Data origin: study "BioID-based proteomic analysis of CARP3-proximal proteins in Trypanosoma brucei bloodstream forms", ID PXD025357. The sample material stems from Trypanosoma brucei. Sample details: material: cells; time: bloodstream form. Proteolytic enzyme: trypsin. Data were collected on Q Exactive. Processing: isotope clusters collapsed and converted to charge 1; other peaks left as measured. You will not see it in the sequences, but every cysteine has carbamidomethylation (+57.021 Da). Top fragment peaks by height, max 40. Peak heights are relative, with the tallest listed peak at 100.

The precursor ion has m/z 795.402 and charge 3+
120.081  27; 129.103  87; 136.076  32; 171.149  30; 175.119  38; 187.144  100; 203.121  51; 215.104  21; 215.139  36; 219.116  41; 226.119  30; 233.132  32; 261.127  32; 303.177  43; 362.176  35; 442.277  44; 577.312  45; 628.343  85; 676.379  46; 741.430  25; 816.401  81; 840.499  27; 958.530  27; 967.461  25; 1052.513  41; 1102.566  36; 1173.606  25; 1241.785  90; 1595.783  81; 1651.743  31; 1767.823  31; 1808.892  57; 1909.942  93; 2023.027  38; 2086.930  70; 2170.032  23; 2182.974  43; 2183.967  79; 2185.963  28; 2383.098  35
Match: TLM(ox)LTNVTSYAAGTKPWNAGSGK, probability 90%
Elemental formula: C104H166N28O34S
Theoretical neutral mass: 2383.1842 Da
Share of listed intensity explained: 38%
Cleavages seen: 8 of 22
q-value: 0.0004
Neutral mass: 2383.184 Da
Ion assignments: 129.10 y1-H2O, 136.08 Y immonium, 187.14 a2, 215.14 b2, 362.18 b3, 816.40 y8, 1102.57 y11, 1173.61 y12, 1595.78 y16, 1808.89 y18, 1909.94 y19, 2023.03 y20